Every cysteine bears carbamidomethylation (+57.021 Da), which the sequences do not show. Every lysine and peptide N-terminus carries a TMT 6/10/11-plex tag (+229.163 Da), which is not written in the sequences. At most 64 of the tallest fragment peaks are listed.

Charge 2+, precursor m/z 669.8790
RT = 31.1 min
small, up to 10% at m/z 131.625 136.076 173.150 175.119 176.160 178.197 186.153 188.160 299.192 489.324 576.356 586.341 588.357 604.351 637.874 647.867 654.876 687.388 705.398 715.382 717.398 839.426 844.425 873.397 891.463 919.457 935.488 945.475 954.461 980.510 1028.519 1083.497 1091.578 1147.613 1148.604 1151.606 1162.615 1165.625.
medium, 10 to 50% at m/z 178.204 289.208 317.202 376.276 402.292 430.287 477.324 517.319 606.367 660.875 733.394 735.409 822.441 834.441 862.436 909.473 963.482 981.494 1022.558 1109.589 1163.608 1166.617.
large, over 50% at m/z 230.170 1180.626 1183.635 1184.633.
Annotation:
mz,ion
230.170,tag ion
289.208,a1
317.202,b1
376.276,y1
402.292,a2
430.287,b2
477.324,y2
489.324,a3
517.319,b3
576.356,a4
586.341,b4-H2O
588.357,y3-H2O
604.351,b4
606.367,y3
660.875,precursor-H2O^2+
705.398,a5
715.382,b5-H2O
717.398,y4-H2O
733.394,b5
735.409,y4
822.441,y5
834.441,a6
844.425,b6-H2O
862.436,b6
891.463,y6-H2O
909.473,y6
935.488,a7
945.475,b7-H2O
963.482,b7
1022.558,y7
Top hit: SLSSEETK
Reliability: 0.99
Also possible: none
Modifications: only the fixed ones
Monoisotopic mass: 1337.7444 Da
Precursor error: -0.7 ppm
Share of listed intensity explained: 54%
Precursor neutral mass: 1337.743 Da
Order not shown by the fragments: none

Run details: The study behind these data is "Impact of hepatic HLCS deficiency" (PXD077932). The sample was sourced from Mus musculus. Conditions of this sample: run type: fraction series; material: liver; genotype: Hlcs floxed; time: 24 h fasted; tmt mix: eGFP-injected control and iCre-injected Hlcs liver knockout; fraction: 15. Digestion was done with trypsin. Instrument: Orbitrap Fusion Lumos (fragmentation by HCD).